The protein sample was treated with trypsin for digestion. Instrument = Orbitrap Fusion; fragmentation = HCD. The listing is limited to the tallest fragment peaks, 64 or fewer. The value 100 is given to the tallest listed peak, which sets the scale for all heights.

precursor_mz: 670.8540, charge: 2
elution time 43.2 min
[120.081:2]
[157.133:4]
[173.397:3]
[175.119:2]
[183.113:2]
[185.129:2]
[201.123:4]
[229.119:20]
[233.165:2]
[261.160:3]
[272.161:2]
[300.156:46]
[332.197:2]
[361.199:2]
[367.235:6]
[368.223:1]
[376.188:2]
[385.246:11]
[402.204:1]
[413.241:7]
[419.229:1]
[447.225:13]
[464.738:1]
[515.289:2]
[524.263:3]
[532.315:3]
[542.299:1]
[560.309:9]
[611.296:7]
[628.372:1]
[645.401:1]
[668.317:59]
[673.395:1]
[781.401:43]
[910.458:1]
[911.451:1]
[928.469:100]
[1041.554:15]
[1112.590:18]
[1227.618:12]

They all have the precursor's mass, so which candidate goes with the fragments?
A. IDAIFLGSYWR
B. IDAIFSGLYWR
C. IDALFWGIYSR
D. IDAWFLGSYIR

IDAIFLGSYWR, candidate A. How many b and y ions match? 16 for A, 13 for B, 11 for C and 6 for D.

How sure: very high
Fragment matches: 120.08 = Imm-F; 157.13 = int AI-CO; 175.12 = y(1); 185.13 = int AI; 201.12 = a(2); 229.12 = b(2); 233.17 = int IF-CO; 261.16 = int IF; 272.16 = a(3); 300.16 = b(3); 332.20 = int AIF; 361.20 = y(2); 385.25 = a(4); 413.24 = b(4); 447.23 = int DAIF; 464.74 = y(7)^2; 524.26 = y(3); 532.32 = a(5); 542.30 = b(5)-H2O; 560.31 = b(5); 611.30 = y(4); 645.40 = a(6); 668.32 = y(5); 673.40 = b(6); 781.40 = y(6); 910.46 = y(7)-H2O; 911.45 = y(7)-NH3; 928.47 = y(7); 1041.55 = y(8); 1112.59 = y(9); 1227.62 = y(10)